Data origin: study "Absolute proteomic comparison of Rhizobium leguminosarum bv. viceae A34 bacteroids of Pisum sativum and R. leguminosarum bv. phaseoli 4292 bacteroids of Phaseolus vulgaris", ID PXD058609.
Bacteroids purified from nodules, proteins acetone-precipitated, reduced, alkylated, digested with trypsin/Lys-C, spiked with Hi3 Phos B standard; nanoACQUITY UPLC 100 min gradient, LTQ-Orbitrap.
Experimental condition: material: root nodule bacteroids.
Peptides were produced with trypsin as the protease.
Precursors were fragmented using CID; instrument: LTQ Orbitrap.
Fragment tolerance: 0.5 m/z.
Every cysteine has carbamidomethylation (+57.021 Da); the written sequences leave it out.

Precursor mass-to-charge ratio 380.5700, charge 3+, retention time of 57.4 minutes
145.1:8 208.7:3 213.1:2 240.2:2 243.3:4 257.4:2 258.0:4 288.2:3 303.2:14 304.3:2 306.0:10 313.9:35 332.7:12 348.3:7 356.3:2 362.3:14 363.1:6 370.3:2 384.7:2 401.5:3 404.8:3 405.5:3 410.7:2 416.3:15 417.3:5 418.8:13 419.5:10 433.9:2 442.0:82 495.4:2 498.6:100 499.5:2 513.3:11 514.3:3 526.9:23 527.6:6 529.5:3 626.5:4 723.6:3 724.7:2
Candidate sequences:
1) SGLDRPILLR 99%
Modified residues: none
Formula: C50H90N16O14
Precursor error: +5.2 ppm
Bonds covered: 7 of 9
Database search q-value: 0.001
Neutral mass: 1138.688 Da
Stretches of unproven order: D4-R5, L9-R10
Fragment assignments:
145.1  b2
288.2  y2
306.0  y5++
313.9  b6++
332.7  y8+++
401.5  y3
442.0  y7++
498.6  y8++
526.9  y9++
529.5  b5